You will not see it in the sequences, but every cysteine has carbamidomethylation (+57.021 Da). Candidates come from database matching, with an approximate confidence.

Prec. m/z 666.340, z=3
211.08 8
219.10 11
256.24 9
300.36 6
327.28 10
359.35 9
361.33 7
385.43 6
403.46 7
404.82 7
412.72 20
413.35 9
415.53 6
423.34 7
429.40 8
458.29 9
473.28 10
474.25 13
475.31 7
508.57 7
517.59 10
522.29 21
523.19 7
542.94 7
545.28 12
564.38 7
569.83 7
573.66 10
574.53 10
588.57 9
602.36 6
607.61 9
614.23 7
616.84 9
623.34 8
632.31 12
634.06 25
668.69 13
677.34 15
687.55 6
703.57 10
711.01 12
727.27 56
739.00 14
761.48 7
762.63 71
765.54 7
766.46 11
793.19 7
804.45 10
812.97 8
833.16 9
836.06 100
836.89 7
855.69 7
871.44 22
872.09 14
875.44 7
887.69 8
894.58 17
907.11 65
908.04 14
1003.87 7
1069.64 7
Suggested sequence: LAAAFAVSRSEQDEYALR
Confidence: high
PTMs: none
Molecular formula: C87H137N25O29
Monoisotopic mass: 1996.0014 Da
Bonds covered: 13 of 17
Order not shown by the fragments: L1-A2, S10-E11, D13-E14, L17-R18
Interpreted peaks:
256.24,b3
327.28,b4
359.35,y3
474.25,b5
522.29,y4
523.19,y4 M+1
545.28,b6
634.06,y10^2
677.34,y11^2
727.27,y12^2
762.63,y13^2
766.46,y6
836.06,y14^2
855.69,b16^2
871.44,y15^2
887.69,b9
894.58,y7
907.11,y16^2

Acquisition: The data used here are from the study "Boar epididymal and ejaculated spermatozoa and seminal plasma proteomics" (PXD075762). Sample origin: Sus scrofa domesticus. The sample: strain: Pietrain; material: epididymal spermatozoa; health: mature fertile; fraction: gel band 14; extract: SDS extraction, SDS-PAGE in-gel tryptic digest. Enzyme: trypsin. Fragmentation: CID; instrument: LTQ Orbitrap Velos. Fragment tolerance: 0.5 m/z.